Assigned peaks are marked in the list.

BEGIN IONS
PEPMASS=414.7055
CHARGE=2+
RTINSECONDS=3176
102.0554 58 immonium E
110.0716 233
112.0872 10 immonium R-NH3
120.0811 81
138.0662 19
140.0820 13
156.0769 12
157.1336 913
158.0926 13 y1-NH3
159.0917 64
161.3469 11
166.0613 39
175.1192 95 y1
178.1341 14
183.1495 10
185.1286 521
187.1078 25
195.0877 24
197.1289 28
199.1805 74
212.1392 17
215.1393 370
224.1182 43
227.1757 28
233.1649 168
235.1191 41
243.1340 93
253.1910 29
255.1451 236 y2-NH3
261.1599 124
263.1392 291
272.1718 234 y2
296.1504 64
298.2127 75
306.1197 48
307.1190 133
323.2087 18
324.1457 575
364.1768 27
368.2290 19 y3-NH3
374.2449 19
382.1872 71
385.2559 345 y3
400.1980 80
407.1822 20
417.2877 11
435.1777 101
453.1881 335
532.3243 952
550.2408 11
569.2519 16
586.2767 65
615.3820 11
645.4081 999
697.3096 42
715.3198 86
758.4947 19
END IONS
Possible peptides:
* C[+57.0215]PGELPR 0.70
Observed mass: 827.396 Da

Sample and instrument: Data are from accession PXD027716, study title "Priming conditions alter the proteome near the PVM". organism=Mus musculus. Enzyme: trypsin. Fragmentation by HCD; spectra measured on Q Exactive HF.